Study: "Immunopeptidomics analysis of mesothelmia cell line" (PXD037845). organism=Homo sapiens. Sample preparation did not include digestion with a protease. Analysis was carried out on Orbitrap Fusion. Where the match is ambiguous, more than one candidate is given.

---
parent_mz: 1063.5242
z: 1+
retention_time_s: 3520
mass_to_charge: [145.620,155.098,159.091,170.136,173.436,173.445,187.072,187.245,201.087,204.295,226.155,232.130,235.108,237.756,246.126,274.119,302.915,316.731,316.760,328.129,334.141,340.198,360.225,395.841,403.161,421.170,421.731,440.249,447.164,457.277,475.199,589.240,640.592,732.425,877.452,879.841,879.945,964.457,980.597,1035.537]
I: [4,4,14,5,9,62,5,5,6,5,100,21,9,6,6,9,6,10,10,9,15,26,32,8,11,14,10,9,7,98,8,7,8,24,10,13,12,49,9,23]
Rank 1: GEFSWPKNV
Posterior probability: 99%
PTMs: none; Chemical formula: C50H70N12O14; Precursor error: +3.3 ppm; Explained intensity: 38%; Bond coverage: 6 of 8; Protein: Parafibromin (CDC73, Q6P1J9); Residues: 28-36; Observed mass: 1062.517 Da; Order not shown by the fragments: G1-E2, N8-V9
Fragment matches: 159.091 [Imm-W], 187.072 [b(2)], 232.130 [y(2)], 334.141 [b(3)], 340.198 [internal-PKN], 360.225 [y(3)], 403.161 [b(4)-H2O], 421.170 [b(4)], 440.249 [y(4)-NH3], 457.277 [y(4)], 589.240 [b(5)-H2O], 877.452 [y(7)]